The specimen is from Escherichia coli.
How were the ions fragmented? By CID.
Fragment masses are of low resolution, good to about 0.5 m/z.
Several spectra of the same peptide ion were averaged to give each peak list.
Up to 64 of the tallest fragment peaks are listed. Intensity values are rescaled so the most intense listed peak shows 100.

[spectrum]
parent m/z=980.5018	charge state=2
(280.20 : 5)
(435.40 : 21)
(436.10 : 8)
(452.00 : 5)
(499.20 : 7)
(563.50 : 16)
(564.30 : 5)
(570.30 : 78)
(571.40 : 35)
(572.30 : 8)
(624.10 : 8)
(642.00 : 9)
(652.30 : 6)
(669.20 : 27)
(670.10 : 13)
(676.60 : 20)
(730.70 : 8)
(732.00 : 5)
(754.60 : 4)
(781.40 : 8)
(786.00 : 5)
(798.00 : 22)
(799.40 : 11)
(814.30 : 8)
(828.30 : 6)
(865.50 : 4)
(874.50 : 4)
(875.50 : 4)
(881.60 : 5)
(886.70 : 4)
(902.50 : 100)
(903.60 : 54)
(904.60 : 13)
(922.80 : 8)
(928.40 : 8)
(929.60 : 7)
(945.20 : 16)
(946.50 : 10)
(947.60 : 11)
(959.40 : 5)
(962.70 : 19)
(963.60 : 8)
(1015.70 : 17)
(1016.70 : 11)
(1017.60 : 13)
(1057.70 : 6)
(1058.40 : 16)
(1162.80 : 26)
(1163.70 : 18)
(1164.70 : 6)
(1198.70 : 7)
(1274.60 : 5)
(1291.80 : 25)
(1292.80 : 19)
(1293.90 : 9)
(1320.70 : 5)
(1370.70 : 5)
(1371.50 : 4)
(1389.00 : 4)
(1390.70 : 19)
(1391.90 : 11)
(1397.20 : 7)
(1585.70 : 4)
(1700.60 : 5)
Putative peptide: Q[-17.0265]WSNAVEFLPEIKPYR
Certainty: 99%
Not ruled out: none
PTMs: cyclisation to pyroglutamate on Q1
Calculated mass: 1958.9890 Da
Intensity explained: 64%
Source protein: tRNA U34 carboxymethyltransferase (cmoB, P76291)
Location: 41-56
Protein's organism: Escherichia coli
Order not fixed by the main ion series: Q1-N4, P10-E11, P14-R16
Peaks accounted for:
280.20: b2-H2O
435.40: y3
499.20: b4
563.50: y4
570.30: b5
571.40: b5 M+1
652.30: b6-NH3
669.20: b6
670.10: b6 M+1
676.60: y5
781.40: b7-NH3
902.50: y7
903.60: y7 M+1
928.40: b8-NH3
1015.70: y8
1016.70: y8 M+1
1058.40: b9
1162.80: y9
1163.70: y9 M+1
1274.60: y10-NH3
1291.80: y10
1292.80: y10 M+1
1390.70: y11